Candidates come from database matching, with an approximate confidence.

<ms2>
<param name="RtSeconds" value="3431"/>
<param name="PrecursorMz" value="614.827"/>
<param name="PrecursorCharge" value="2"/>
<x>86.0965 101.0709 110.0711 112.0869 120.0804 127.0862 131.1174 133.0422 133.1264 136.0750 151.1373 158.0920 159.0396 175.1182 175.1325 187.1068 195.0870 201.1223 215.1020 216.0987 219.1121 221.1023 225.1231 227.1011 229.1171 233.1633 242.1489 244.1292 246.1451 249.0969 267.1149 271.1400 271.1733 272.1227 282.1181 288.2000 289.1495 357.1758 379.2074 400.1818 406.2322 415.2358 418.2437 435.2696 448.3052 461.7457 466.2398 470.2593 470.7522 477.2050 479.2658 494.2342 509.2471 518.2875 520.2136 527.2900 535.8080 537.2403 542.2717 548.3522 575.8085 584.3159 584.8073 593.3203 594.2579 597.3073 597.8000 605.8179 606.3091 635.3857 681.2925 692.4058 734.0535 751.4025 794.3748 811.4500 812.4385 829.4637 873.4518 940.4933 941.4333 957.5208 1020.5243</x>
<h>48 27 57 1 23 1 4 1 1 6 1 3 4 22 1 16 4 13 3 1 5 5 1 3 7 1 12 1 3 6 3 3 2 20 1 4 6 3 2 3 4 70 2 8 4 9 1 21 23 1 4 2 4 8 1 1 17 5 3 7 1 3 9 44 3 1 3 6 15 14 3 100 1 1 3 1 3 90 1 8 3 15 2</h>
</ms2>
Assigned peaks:
692.4058: y6
829.4637: y7
415.2358: y7^2
110.0711: Imm-H
86.0965: Imm-L/I
101.0709: Imm-Q
120.0804: Imm-F
470.7522: y8-NH3^2
175.1182: y1
470.2593: y8-H2O^2
272.1227: b2
535.8080: y9^2
957.5208: y8
606.3091: p-NH3^2
635.3857: y5
201.1223: int(SL)
242.1489: int(LQ)
435.2696: y3
940.4933: y8-NH3
548.3522: y4
605.8179: p-H2O^2
537.2403: b4
288.2000: y2
479.2658: y8^2
406.2322: y7-H2O^2
195.0870: int(HG)
159.0396: b1
509.2471: a4
681.2925: b6
812.4385: y7-NH3
158.0920: y1-NH3
594.2579: b5
794.3748: b7
400.1818: b3
271.1733: y2-NH3
379.2074: int(LQH)
418.2437: y3-NH3
282.1181: int(HGS)
244.1292: a2
520.2136: b4-NH3
112.0869: Imm-R-NH3
811.4500: y7-H2O
527.2900: y9-NH3^2
Ranked matches:
1) [+43.0058]-DLQHGSLFLR - confident
Modifications: carbamylation on the N-terminus; Matched intensity: 79%; Measured neutral mass: 1227.639 Da

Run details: Sample species: Homo sapiens. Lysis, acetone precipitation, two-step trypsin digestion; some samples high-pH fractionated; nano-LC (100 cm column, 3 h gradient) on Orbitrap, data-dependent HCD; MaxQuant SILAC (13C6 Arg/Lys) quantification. Experimental condition: strain: HCA2-hTert; material: primary fibroblasts; genotype: wild type; treatment: heavy SILAC labeling (13C6 Arg, 13C6 Lys); time: 4 days of labeling; medium: SILAC MEM with 15% dialyzed FBS; setting: confluent quiescent culture; fraction: 6. Fragmentation technique: HCD.